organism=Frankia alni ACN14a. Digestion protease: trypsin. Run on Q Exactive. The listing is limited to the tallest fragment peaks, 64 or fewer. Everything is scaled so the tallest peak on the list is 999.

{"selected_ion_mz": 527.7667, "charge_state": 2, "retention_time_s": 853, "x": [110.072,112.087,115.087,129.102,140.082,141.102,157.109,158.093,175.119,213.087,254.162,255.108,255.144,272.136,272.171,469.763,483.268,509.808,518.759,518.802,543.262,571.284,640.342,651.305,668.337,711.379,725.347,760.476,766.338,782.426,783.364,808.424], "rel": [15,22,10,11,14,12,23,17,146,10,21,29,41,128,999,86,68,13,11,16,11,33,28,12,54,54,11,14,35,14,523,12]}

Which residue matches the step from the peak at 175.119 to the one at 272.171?
The two peaks differ by 97.052; this matches proline (P), residue mass 97.053.

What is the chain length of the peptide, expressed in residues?
Number of residues: 9.

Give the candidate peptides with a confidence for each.
#1 RDPIADDPR	0.99

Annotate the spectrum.
- imm(R-NH3), 112.087
- y1-H2O, 157.109
- y1-NH3, 158.093
- y1, 175.119
- DP internal, 213.087
- y2-H2O, 254.162
- b2-NH3, 255.108
- y2-NH3, 255.144
- b2, 272.136
- y2, 272.171
- precursor-H2O 2+, 518.759
- a6, 640.342
- b6-NH3, 651.305
- b6, 668.337
- b7-NH3, 766.338
- b7, 783.364